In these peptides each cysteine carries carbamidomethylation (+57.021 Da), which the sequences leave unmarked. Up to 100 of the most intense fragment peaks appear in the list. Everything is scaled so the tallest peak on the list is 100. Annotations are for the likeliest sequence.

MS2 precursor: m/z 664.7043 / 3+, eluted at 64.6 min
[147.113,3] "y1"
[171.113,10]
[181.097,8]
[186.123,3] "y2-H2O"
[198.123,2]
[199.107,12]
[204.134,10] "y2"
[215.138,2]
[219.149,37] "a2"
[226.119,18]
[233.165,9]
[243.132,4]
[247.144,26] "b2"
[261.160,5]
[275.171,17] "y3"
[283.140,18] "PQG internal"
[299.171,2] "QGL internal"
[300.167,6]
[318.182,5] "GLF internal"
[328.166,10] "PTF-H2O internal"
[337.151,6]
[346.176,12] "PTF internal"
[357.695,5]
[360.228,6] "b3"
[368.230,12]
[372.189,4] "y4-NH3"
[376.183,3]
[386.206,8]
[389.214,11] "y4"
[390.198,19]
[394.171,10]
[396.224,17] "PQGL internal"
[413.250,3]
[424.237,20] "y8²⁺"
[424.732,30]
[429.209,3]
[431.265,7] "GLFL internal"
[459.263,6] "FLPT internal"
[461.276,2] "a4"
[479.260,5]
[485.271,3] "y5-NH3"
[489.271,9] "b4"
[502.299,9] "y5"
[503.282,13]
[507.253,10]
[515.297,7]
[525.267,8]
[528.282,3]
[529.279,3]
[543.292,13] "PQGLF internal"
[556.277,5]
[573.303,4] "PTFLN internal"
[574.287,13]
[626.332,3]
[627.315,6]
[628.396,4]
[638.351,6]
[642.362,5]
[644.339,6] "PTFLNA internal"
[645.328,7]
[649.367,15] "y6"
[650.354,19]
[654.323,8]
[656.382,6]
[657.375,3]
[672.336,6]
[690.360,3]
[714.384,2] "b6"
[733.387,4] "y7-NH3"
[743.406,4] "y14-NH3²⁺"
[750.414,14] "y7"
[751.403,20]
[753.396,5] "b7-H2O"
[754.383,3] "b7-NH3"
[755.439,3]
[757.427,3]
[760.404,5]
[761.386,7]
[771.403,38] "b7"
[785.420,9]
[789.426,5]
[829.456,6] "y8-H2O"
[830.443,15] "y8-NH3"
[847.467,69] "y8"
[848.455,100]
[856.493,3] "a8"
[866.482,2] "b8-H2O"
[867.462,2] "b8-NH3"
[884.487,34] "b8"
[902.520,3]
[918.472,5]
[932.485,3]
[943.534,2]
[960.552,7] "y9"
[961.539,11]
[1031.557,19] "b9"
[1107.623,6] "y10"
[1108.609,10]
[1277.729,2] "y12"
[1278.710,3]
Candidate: FVIEPQGLFLPTFLNAGK via the M+1 peak
Estimated confidence: 0.85
Next best: -
Modifications: none
Molecular formula: C97H147N21O24
Calculated monoisotopic mass: 1990.0928 Da
Cleavages seen: 15 of 17
Observed mass: 1991.091 Da (M+1 peak)

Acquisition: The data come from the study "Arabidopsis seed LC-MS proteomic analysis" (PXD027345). The sample was prepared from Arabidopsis thaliana. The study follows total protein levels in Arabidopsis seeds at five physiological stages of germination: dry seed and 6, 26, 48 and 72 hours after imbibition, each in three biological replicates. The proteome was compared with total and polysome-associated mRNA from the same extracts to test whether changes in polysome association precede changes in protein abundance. Conditions of this sample: strain: Columbia-0; material: germinating seeds; genotype: wild type; extract: total protein, chloroform/methanol precipitation, tryptic digest. Digest: trypsin. Run on Q Exactive HF, fragmented with HCD.